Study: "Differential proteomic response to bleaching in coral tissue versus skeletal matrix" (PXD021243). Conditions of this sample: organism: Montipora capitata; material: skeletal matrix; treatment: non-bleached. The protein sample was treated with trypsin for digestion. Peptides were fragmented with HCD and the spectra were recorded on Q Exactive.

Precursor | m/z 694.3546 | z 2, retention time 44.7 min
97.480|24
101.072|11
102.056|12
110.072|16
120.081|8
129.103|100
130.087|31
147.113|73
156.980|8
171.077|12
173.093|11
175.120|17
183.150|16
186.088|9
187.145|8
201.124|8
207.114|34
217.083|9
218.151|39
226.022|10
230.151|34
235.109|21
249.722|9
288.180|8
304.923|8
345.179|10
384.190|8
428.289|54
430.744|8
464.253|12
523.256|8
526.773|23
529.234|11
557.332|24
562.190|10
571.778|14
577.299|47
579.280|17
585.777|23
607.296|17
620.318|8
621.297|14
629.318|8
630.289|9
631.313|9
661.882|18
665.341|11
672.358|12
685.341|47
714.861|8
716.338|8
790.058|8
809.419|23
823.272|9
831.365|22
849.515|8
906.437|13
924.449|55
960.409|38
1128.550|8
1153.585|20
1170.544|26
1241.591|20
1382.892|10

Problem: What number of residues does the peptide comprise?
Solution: 12 residues in total.

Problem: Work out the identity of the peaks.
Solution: y_1 147.113 | y_2 218.151 | y_4 428.289 | y_5 557.332 | y_6 672.358 | y_7 809.419 | y_8 924.449 | y_9++ 526.773 | y_10 1153.585 | y_10++ 577.299 | b_2 235.109 | b_4 464.253 | b_5 579.280 | b_6 716.338 | b_7 831.365 | b_8 960.409 | b_9++ 529.234 | b_10 1170.544 | b_10++ 585.777 | b_11 1241.591 | b_11++ 621.297 | y_1-H2O 129.103 | y_1-NH3 130.087 | y_2-NH3 201.124 | y_8-H2O 906.437 | a_2 207.114 | prec-H2O++ 685.341 | int TK 230.151 | int TKD 345.179 | imm(E) 102.056 | imm(H) 110.072 | imm(F) 120.081

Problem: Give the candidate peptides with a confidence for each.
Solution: SFTKDHDEPLAK
Est. probability: 90%
Other possibilities: n/a